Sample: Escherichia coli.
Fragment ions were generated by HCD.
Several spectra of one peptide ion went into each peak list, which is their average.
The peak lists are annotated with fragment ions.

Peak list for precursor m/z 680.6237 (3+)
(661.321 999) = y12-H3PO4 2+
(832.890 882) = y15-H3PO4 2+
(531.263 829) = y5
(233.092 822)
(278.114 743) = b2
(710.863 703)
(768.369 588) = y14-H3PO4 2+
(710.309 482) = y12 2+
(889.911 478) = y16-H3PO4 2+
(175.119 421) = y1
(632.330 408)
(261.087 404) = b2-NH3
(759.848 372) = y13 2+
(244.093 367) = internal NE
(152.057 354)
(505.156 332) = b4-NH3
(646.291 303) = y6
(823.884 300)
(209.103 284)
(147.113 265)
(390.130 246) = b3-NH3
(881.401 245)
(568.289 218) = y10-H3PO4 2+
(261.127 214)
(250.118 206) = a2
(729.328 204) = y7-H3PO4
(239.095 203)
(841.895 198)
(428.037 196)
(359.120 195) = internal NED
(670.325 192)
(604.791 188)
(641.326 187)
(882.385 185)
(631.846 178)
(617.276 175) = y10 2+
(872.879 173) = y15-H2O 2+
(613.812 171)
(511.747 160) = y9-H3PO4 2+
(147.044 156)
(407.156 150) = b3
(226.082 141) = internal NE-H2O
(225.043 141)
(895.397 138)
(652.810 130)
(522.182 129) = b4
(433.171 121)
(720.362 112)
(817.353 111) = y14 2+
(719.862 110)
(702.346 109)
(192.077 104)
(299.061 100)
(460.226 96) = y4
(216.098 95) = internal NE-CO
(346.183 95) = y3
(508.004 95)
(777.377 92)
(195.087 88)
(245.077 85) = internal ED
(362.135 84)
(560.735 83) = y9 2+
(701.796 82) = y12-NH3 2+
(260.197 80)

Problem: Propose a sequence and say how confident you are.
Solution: YNEDVGELHRT(+79.97)DANGNR (prob. 0.99)

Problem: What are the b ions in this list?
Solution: b2, b3 and b4.

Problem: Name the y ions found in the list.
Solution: y1, y3, y4, y5, y6, y9, y10, y12, y13 and y14.